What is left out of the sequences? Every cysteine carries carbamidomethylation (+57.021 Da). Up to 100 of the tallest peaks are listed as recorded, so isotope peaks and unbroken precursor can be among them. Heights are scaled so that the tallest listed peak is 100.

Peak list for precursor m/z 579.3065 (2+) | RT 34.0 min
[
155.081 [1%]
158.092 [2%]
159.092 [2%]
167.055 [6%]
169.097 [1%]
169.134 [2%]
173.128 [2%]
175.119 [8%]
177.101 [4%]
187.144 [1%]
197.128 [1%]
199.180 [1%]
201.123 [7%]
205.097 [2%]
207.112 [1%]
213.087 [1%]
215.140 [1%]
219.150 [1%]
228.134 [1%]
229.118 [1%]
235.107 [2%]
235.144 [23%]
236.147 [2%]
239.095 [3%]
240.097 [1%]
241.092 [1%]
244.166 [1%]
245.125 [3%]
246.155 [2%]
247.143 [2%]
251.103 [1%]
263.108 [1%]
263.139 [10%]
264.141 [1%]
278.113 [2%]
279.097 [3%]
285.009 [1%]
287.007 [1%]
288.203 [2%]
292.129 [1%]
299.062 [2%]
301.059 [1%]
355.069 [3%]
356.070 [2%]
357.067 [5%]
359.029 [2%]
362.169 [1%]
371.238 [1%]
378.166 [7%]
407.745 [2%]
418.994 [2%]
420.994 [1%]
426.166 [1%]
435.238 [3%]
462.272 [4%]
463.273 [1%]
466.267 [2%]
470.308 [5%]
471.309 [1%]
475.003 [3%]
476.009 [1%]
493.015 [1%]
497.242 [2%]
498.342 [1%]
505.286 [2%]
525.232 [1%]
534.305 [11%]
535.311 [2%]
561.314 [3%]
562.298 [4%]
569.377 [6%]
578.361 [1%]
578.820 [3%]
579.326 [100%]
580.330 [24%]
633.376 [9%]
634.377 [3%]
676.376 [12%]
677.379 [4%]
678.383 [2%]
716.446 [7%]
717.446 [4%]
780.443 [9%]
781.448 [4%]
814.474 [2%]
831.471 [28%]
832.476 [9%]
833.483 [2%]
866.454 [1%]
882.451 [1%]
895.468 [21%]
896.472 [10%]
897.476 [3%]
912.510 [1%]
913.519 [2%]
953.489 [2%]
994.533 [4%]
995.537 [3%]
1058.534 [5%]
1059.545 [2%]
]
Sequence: VYDFVVM[Oxidation]LR (secure, 99%)
Modified residues: oxidation on M7; Formula: C54H84N12O14S; Theoretical neutral mass: 1156.5951 Da; Intensity explained: 45%; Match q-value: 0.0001; Neutral mass: 1156.598 Da; Stretches of unproven order: none
Annotation:
831.471,y7-64
235.144,a2
895.468,y7
534.305,y4
263.139,b2
896.472,y7 isotope
780.443,y6
832.476,y7-64 isotope
633.376,y5
175.119,y1
716.446,y6-64
378.166,b3
569.377,y5-64
1058.534,y8
470.308,y4-64
781.448,y6 isotope
994.533,y8-64
717.446,y6-64 isotope
634.377,y5 isotope
995.537,y8-64 isotope
897.476,y7 2nd isotope
435.238,y3
236.147,a2 isotope
535.311,y4 isotope
497.242,a4
1059.545,y8 isotope
158.092,y1-17
288.203,y2
833.483,y7-64 2nd isotope
362.169,int. DFV
471.309,y4-64 isotope
525.232,b4
426.166,int. YDF
264.141,b2 isotope
371.238,y3-64

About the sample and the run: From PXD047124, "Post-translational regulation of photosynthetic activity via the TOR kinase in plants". Taxon: Nicotiana benthamiana. Sample conditions: material: leaf; treatment: biotin labelling; extract: streptavidin enrichment of biotinylated proteins. The digestion used trypsin. Instrument: Q Exactive; fragmentation: HCD.